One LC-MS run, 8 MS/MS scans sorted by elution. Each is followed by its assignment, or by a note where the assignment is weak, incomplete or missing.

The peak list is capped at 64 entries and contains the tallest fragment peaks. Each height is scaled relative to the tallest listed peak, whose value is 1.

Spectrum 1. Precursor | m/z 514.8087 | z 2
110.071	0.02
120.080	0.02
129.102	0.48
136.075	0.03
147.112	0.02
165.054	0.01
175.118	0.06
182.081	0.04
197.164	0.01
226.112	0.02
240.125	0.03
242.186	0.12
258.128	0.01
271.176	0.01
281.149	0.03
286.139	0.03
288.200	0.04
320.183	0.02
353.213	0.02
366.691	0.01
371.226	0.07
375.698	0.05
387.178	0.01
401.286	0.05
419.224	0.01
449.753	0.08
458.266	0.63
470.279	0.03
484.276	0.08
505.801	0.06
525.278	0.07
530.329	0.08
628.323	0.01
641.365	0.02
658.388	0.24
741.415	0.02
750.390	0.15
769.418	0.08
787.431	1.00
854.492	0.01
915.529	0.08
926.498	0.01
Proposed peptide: KLEEQILR
Assignment confidence: likely, 70%
Assigned peaks:
110.071	0.02 <unassigned>
120.080	0.02 <unassigned>
129.102	0.48 <unassigned>
136.075	0.03 <unassigned>
147.112	0.02 <unassigned>
165.054	0.01 <unassigned>
175.118	0.06 <y1>
182.081	0.04 <unassigned>
197.164	0.01 <unassigned>
226.112	0.02 <unassigned>
240.125	0.03 <unassigned>
242.186	0.12 <b2>
258.128	0.01 <unassigned>
271.176	0.01 <y2-NH3>
281.149	0.03 <unassigned>
286.139	0.03 <unassigned>
288.200	0.04 <y2>
320.183	0.02 <unassigned>
353.213	0.02 <b3-H2O>
366.691	0.01 <unassigned>
371.226	0.07 <b3>
375.698	0.05 <unassigned>
387.178	0.01 <unassigned>
401.286	0.05 <y3>
419.224	0.01 <unassigned>
449.753	0.08 <unassigned>
458.266	0.63 <unassigned>
470.279	0.03 <unassigned>
484.276	0.08 <internal-EQIL>
505.801	0.06 <prec-H2O++>
525.278	0.07 <unassigned>
530.329	0.08 <unassigned>
628.323	0.01 <b5>
641.365	0.02 <y5-NH3>
658.388	0.24 <y5>
741.415	0.02 <b6>
750.390	0.15 <unassigned>
769.418	0.08 <y6-H2O>
787.431	1.00 <y6>
854.492	0.01 <b7>
915.529	0.08 <unassigned>
926.498	0.01 <unassigned>

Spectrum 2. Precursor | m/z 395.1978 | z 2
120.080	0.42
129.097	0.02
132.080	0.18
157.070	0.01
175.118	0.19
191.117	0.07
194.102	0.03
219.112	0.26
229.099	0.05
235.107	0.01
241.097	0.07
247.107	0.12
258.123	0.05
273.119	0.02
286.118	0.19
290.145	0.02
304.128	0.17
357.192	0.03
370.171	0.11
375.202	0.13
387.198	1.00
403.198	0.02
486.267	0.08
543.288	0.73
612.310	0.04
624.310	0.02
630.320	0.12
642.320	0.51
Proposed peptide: YT(-18.01)GVPDR
Assignment confidence: probable, 85%
Monoisotopic mass: 788.3817 Da | Residues the ladder does not order: Y1-T2
Assigned peaks:
120.080	0.42 <unassigned>
129.097	0.02 <unassigned>
132.080	0.18 <unassigned>
157.070	0.01 <unassigned>
175.118	0.19 <y1>
191.117	0.07 <unassigned>
194.102	0.03 <unassigned>
219.112	0.26 <a2>
229.099	0.05 <b2-H2O>
235.107	0.01 <unassigned>
241.097	0.07 <unassigned>
247.107	0.12 <b2>
258.123	0.05 <unassigned>
273.119	0.02 <y2-NH3>
286.118	0.19 <b3-H2O>
290.145	0.02 <y2>
304.128	0.17 <b3>
357.192	0.03 <unassigned>
370.171	0.11 <y3-NH3>
375.202	0.13 <a4>
387.198	1.00 <y3>
403.198	0.02 <b4>
486.267	0.08 <y4>
543.288	0.73 <y5>
612.310	0.04 <unassigned>
624.310	0.02 <unassigned>
630.320	0.12 <unassigned>
642.320	0.51 <unassigned>

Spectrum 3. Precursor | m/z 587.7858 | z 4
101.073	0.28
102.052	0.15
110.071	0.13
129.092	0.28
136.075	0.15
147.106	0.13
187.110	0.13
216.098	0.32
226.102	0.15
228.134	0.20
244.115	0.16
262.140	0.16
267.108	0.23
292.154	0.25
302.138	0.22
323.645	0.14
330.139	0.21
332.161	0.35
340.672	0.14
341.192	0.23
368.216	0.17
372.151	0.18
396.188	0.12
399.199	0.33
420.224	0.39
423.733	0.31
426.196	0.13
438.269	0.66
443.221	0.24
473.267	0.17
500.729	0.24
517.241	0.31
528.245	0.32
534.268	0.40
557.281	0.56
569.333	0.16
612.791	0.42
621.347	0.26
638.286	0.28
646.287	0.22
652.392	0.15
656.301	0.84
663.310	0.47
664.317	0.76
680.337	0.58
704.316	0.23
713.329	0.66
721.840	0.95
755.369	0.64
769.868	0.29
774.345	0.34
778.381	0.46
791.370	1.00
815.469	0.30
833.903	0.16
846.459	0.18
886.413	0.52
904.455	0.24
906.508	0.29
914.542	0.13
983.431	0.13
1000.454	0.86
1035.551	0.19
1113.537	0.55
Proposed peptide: KYQNEQLNGQLNM(+15.99)VQEHEK as its M+2 isotope
Assignment confidence: probable, 85%
Monoisotopic mass: 2345.1070 Da | Residues the ladder does not order: K1-Q3, N8-K19
Assigned peaks:
101.073	0.28 <Imm-Q>
102.052	0.15 <unassigned>
110.071	0.13 <Imm-H>
129.092	0.28 <unassigned>
136.075	0.15 <Imm-Y>
147.106	0.13 <unassigned>
187.110	0.13 <unassigned>
216.098	0.32 <unassigned>
226.102	0.15 <unassigned>
228.134	0.20 <unassigned>
244.115	0.16 <unassigned>
262.140	0.16 <unassigned>
267.108	0.23 <unassigned>
292.154	0.25 <unassigned>
302.138	0.22 <unassigned>
323.645	0.14 <b5-NH3++>
330.139	0.21 <unassigned>
332.161	0.35 <b5++>
340.672	0.14 <unassigned>
341.192	0.23 <unassigned>
368.216	0.17 <unassigned>
372.151	0.18 <internal-QNE>
396.188	0.12 <b6++>
399.199	0.33 <unassigned>
420.224	0.39 <b3>
423.733	0.31 <unassigned>
426.196	0.13 <unassigned>
438.269	0.66 <unassigned>
443.221	0.24 <unassigned>
473.267	0.17 <unassigned>
500.729	0.24 <unassigned>
517.241	0.31 <b4-NH3>
528.245	0.32 <unassigned>
534.268	0.40 <b4>
557.281	0.56 <unassigned>
569.333	0.16 <unassigned>
612.791	0.42 <unassigned>
621.347	0.26 <unassigned>
638.286	0.28 <unassigned>
646.287	0.22 <b5-NH3>
652.392	0.15 <unassigned>
656.301	0.84 <y11-NH3++>
663.310	0.47 <b5>
664.317	0.76 <b5 iso1>
680.337	0.58 <unassigned>
704.316	0.23 <unassigned>
713.329	0.66 <y12-NH3++>
721.840	0.95 <y12++>
755.369	0.64 <unassigned>
769.868	0.29 <y13-NH3++>
774.345	0.34 <b6-NH3>
778.381	0.46 <y13++>
791.370	1.00 <b6>
815.469	0.30 <unassigned>
833.903	0.16 <y14-NH3++>
846.459	0.18 <unassigned>
886.413	0.52 <unassigned>
904.455	0.24 <b7>
906.508	0.29 <unassigned>
914.542	0.13 <unassigned>
983.431	0.13 <unassigned>
1000.454	0.86 <unassigned>
1035.551	0.19 <unassigned>
1113.537	0.55 <unassigned>

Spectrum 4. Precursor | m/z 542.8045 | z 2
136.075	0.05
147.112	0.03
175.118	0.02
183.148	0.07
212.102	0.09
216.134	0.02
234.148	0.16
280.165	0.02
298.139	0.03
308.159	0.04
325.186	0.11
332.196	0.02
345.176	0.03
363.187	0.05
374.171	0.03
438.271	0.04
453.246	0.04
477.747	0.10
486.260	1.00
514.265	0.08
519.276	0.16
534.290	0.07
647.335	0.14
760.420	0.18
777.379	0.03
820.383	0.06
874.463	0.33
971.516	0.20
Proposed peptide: LPNLQGVESK
Assignment confidence: confident, 99%
Monoisotopic mass: 1083.5924 Da | Residues the ladder does not order: G6-V7
Assigned peaks:
136.075	0.05 <unassigned>
147.112	0.03 <y1>
175.118	0.02 <unassigned>
183.148	0.07 <a2>
212.102	0.09 <internal-PN>
216.134	0.02 <y2-H2O>
234.148	0.16 <y2>
280.165	0.02 <unassigned>
298.139	0.03 <unassigned>
308.159	0.04 <b3-NH3>
325.186	0.11 <b3>
332.196	0.02 <unassigned>
345.176	0.03 <y3-H2O>
363.187	0.05 <y3>
374.171	0.03 <unassigned>
438.271	0.04 <b4>
453.246	0.04 <internal-PNLQ>
477.747	0.10 <y9-NH3++>
486.260	1.00 <y9++>
514.265	0.08 <unassigned>
519.276	0.16 <y5>
534.290	0.07 <prec-NH3++>
647.335	0.14 <y6>
760.420	0.18 <y7>
777.379	0.03 <unassigned>
820.383	0.06 <unassigned>
874.463	0.33 <y8>
971.516	0.20 <y9>

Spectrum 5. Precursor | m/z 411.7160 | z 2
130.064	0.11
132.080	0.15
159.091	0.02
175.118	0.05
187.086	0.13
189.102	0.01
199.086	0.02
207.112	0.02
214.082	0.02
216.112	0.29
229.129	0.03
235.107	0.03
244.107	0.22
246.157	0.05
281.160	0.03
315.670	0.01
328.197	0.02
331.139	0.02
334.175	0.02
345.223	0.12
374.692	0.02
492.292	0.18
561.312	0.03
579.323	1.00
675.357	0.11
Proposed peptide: WGYLGAR
Assignment confidence: likely, 70%
Assigned peaks:
130.064	0.11 <unassigned>
132.080	0.15 <unassigned>
159.091	0.02 <Imm-W>
175.118	0.05 <y1>
187.086	0.13 <unassigned>
189.102	0.01 <unassigned>
199.086	0.02 <unassigned>
207.112	0.02 <unassigned>
214.082	0.02 <unassigned>
216.112	0.29 <a2>
229.129	0.03 <y2-NH3>
235.107	0.03 <unassigned>
244.107	0.22 <b2>
246.157	0.05 <y2>
281.160	0.03 <unassigned>
315.670	0.01 <unassigned>
328.197	0.02 <unassigned>
331.139	0.02 <unassigned>
334.175	0.02 <internal-GYL>
345.223	0.12 <unassigned>
374.692	0.02 <unassigned>
492.292	0.18 <unassigned>
561.312	0.03 <unassigned>
579.323	1.00 <y5>
675.357	0.11 <unassigned>

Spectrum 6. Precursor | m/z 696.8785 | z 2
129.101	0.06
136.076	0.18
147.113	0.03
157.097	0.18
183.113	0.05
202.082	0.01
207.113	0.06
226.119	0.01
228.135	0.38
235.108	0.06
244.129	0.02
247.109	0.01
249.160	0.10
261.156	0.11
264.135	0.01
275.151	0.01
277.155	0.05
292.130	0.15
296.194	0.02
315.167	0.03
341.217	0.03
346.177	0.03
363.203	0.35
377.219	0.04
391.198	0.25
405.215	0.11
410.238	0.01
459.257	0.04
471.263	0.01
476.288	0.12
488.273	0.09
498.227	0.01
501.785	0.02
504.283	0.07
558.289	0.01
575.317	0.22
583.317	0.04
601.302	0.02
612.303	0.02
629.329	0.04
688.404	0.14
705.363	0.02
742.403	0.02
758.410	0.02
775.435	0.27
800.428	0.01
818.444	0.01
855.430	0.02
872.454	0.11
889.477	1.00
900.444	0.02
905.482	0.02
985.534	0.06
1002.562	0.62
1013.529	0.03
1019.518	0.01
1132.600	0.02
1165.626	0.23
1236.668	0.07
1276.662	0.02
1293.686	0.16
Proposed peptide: VGAYIGSVDAAKK(+114.04)
Assignment confidence: possible, 40%
Alternatives: VGAYIGSVDAAK(+114.04)K [possible, 40%]; VGAYIGSVADAK(+114.04)K [unlikely, 5%]
Assigned peaks (first sequence):
129.101	0.06 <a2>
136.076	0.18 <Imm-Y>
147.113	0.03 <unassigned>
157.097	0.18 <b2>
183.113	0.05 <unassigned>
202.082	0.01 <unassigned>
207.113	0.06 <internal-AY-CO>
226.119	0.01 <unassigned>
228.135	0.38 <b3>
235.108	0.06 <internal-AY>
244.129	0.02 <y1-NH3>
247.109	0.01 <unassigned>
249.160	0.10 <internal-YI-CO>
261.156	0.11 <y1>
264.135	0.01 <unassigned>
275.151	0.01 <unassigned>
277.155	0.05 <internal-YI>
292.130	0.15 <internal-GAY>
296.194	0.02 <unassigned>
315.167	0.03 <unassigned>
341.217	0.03 <unassigned>
346.177	0.03 <unassigned>
363.203	0.35 <a4>
377.219	0.04 <unassigned>
391.198	0.25 <b4>
405.215	0.11 <internal-GAYI>
410.238	0.01 <unassigned>
459.257	0.04 <unassigned>
471.263	0.01 <unassigned>
476.288	0.12 <a5>
488.273	0.09 <unassigned>
498.227	0.01 <unassigned>
501.785	0.02 <y9++>
504.283	0.07 <b5>
558.289	0.01 <b12-NH3++>
575.317	0.22 <unassigned>
583.317	0.04 <y10++>
601.302	0.02 <unassigned>
612.303	0.02 <unassigned>
629.329	0.04 <y5-NH3>
688.404	0.14 <unassigned>
705.363	0.02 <unassigned>
742.403	0.02 <unassigned>
758.410	0.02 <unassigned>
775.435	0.27 <unassigned>
800.428	0.01 <unassigned>
818.444	0.01 <unassigned>
855.430	0.02 <unassigned>
872.454	0.11 <y8-NH3>
889.477	1.00 <y8>
900.444	0.02 <unassigned>
905.482	0.02 <unassigned>
985.534	0.06 <y9-NH3>
1002.562	0.62 <y9>
1013.529	0.03 <unassigned>
1019.518	0.01 <unassigned>
1132.600	0.02 <b12>
1165.626	0.23 <y10>
1236.668	0.07 <y11>
1276.662	0.02 <y12-NH3>
1293.686	0.16 <y12>

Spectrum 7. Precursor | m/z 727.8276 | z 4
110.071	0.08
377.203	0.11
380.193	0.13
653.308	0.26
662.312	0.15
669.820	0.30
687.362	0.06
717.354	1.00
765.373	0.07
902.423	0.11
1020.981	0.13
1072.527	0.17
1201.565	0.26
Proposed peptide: NWVERNSYSC(+45.99)SVVHEGLHNHHT(+27.99)TK
Assignment confidence: unlikely, 20%
Alternatives: NWVERNSYSC(+45.99)SVVHEGLHNHHTT(+27.99)K [unlikely, 20%]
Same sequence; the site is what is uncertain.
Assigned peaks (first sequence):
110.071	0.08 <Imm-H>
377.203	0.11 <y3>
380.193	0.13 <unassigned>
653.308	0.26 <unassigned>
662.312	0.15 <unassigned>
669.820	0.30 <y11++>
687.362	0.06 <unassigned>
717.354	1.00 <unassigned>
765.373	0.07 <unassigned>
902.423	0.11 <y7>
1020.981	0.13 <unassigned>
1072.527	0.17 <y9>
1201.565	0.26 <y10>

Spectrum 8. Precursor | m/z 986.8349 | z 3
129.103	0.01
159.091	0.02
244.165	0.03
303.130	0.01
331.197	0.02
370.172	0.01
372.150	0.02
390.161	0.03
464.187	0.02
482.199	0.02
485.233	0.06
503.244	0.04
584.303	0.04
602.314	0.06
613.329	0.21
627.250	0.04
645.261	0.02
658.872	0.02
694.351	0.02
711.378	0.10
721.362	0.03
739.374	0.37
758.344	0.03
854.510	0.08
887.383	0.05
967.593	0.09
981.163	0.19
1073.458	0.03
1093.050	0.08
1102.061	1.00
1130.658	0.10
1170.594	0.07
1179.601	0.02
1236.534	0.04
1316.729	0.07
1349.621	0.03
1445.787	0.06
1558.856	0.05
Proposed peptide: SSQSLVHTN(+0.98)GNTYLHWYLQKPGLSPK as its M+2 isotope
Assignment confidence: likely, 70%
Alternatives: SSQSLVHTNGN(+0.98)TYLHWYLQKPGLSPK as its M+2 isotope [unlikely, 15%]
Assigned peaks (first sequence):
129.103	0.01 <y1-H2O>
159.091	0.02 <Imm-W>
244.165	0.03 <y2>
303.130	0.01 <b3>
331.197	0.02 <y3>
370.172	0.01 <unassigned>
372.150	0.02 <b4-H2O>
390.161	0.03 <b4>
464.187	0.02 <unassigned>
482.199	0.02 <unassigned>
485.233	0.06 <b5-H2O>
503.244	0.04 <b5>
584.303	0.04 <b6-H2O>
602.314	0.06 <b6>
613.329	0.21 <unassigned>
627.250	0.04 <unassigned>
645.261	0.02 <unassigned>
658.872	0.02 <y11++>
694.351	0.02 <unassigned>
711.378	0.10 <a7>
721.362	0.03 <b7-H2O>
739.374	0.37 <b7>
758.344	0.03 <unassigned>
854.510	0.08 <y8>
887.383	0.05 <unassigned>
967.593	0.09 <y9>
981.163	0.19 <unassigned>
1073.458	0.03 <unassigned>
1093.050	0.08 <unassigned>
1102.061	1.00 <unassigned>
1130.658	0.10 <y10>
1170.594	0.07 <unassigned>
1179.601	0.02 <unassigned>
1236.534	0.04 <unassigned>
1316.729	0.07 <y11>
1349.621	0.03 <unassigned>
1445.787	0.06 <unassigned>
1558.856	0.05 <unassigned>

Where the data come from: Proteins were digested with trypsin. Which instrument? LTQ Orbitrap Elite.